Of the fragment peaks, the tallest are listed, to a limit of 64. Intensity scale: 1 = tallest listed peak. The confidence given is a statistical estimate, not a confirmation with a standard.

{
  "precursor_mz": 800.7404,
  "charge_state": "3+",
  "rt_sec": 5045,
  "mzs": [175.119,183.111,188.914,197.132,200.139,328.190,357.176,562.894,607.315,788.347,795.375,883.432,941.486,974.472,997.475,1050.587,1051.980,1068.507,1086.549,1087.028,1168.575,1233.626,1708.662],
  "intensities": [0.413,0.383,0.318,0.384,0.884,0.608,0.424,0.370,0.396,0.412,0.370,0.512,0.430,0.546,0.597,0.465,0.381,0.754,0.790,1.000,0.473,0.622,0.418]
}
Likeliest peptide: NLEEYRPALFVANFEEVFGR
Estimated probability: 0.90
Calculated monoisotopic mass: 2399.1910 Da
Share of listed intensity explained: 57%
Cleavages seen: 9 of 19
From protein: Nephrocystin 3-like N-terminal domain-containing protein (ASPBRDRAFT_162737, A0A1L9U5M6)
Residues: 1554-1573
Observed mass: 2399.199 Da
Order taken from the database: N1-L2, E4-L9, F14-E15, E16-G19
What each peak is: 175.119 (y(1)), 200.139 (a(2)), 357.176 (b(3)), 607.315 (y(5)), 788.347 (b(6)-NH3), 883.432 (y(7)), 997.475 (y(8)), 1068.507 (y(9)), 1086.549 (b(9)), 1087.028 (y(18) 2+), 1233.626 (b(10))

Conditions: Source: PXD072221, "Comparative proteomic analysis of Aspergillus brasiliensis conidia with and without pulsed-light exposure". The sample is from Aspergillus brasiliensis CBS 101740. Proteins were subjected to digestion with trypsin. Mass spectrometer: Q Exactive HF.